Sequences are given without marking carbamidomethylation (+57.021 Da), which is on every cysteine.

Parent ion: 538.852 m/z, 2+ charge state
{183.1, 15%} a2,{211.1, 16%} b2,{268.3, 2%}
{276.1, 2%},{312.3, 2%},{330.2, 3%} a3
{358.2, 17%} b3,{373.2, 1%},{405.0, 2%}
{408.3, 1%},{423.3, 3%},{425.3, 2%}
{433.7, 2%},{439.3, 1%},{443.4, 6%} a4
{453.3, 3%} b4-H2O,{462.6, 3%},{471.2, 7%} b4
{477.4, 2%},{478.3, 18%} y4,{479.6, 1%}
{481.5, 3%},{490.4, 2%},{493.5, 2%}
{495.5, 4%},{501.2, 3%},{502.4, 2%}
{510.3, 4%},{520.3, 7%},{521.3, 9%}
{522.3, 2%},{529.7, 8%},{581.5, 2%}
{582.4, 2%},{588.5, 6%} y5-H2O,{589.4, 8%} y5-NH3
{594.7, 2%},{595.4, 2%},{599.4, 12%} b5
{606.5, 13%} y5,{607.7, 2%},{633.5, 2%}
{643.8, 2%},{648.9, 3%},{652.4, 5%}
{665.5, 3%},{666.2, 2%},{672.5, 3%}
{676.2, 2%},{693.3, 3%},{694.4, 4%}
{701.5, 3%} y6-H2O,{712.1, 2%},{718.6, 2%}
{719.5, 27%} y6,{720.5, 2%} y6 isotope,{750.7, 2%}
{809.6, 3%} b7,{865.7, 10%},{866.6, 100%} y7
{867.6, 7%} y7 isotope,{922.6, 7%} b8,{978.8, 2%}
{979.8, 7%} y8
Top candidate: PLFLQPILK(+8.01)
Reliability: 0.99
Other candidates: none
Modifications: a heavy SILAC label on K9; Monoisotopic mass: 1075.6885 Da; Explained intensity: 70%; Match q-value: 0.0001; Measured neutral mass: 1075.689 Da; Order taken from the database: P6-I7

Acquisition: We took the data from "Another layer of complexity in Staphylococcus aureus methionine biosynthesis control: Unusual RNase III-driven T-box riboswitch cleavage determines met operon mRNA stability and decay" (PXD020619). This sample is of Staphylococcus aureus subsp. aureus str. Newman origin. Protease used: trypsin. Peptides were fragmented with CID. Expect fragment mass errors of up to 0.5 m/z.